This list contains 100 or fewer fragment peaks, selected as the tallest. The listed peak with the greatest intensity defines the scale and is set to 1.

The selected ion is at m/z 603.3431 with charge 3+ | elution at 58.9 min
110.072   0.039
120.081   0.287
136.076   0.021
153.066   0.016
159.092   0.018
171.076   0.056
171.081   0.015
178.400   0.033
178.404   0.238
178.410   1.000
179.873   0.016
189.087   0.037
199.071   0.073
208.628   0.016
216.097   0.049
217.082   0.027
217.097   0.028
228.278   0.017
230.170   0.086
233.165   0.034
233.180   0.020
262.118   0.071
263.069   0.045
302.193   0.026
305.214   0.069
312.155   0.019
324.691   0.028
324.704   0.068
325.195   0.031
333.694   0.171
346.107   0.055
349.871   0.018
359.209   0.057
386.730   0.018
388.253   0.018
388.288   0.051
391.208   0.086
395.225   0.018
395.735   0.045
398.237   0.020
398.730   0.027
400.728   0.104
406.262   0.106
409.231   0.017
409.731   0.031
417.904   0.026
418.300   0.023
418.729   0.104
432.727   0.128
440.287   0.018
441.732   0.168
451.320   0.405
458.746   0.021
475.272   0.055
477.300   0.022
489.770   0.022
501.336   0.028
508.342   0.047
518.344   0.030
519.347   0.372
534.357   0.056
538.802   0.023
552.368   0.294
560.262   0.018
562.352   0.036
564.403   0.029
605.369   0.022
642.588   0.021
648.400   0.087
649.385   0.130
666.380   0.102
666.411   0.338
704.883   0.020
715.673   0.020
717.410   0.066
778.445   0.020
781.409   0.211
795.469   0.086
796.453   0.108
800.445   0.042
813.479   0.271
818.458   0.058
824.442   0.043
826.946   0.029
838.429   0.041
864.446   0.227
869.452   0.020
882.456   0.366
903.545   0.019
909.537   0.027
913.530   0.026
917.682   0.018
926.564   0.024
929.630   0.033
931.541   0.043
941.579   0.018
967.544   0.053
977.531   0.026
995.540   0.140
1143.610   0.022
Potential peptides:
* (+304.21)-TLM(+15.99)DTLFNTK(+304.21) - 99%
PTMs: a TMTpro tag on the N-terminus, oxidation on M3 and a TMTpro tag on K10
Molecular formula: C68[13C]14H136N14[15N]4O24S
Calculated mass: 1807.0047 Da
Error: +1.5 ppm
Intensity explained: 55%
Precursor neutral mass: 1807.007 Da
Order not fixed by the main ion series: none
Interpreted peaks: [(120.081, "imm(F)"), (189.087, "internal DT-CO"), (199.071, "internal DT-H2O"), (216.097, "internal NT"), (217.082, "internal DT"), (262.118, "internal FN"), (263.069, "internal M(+15.99)D"), (305.214, "tag ion"), (324.704, "y(3)-H2O++"), (325.195, "y(3)-NH3++"), (398.237, "y(4)-H2O++"), (398.730, "y(4)-NH3++"), (406.262, "b(1)"), (451.320, "y(1)"), (501.336, "b(2)-H2O"), (519.347, "b(2)"), (534.357, "y(2)-H2O"), (552.368, "y(2)"), (648.400, "y(3)-H2O"), (649.385, "y(3)-NH3"), (666.380, "b(3)"), (666.411, "y(3)"), (717.410, "b(4)-CH4SO"), (781.409, "b(4)"), (795.469, "y(4)-H2O"), (796.453, "y(4)-NH3"), (813.479, "y(4)"), (818.458, "b(5)-CH4SO"), (864.446, "b(5)-H2O"), (882.456, "b(5)"), (909.537, "y(5)-NH3"), (926.564, "y(5)"), (931.541, "b(6)-CH4SO"), (967.544, "a(6)"), (977.531, "b(6)-H2O"), (995.540, "b(6)")]

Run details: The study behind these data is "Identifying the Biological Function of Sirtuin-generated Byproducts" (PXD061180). Derived from Homo sapiens. The sample: strain: HCT116; material: cell lysate; extract: soluble fraction after 48-58 °C heat gradient; multiplexed treatments: water control, O-acetyl-ADP-ribose, ADP-ribose, nicotinamide, NAD, AMP (1 mM each). Digestion: trypsin. MS/MS on Orbitrap Fusion Lumos, fragmentation by HCD.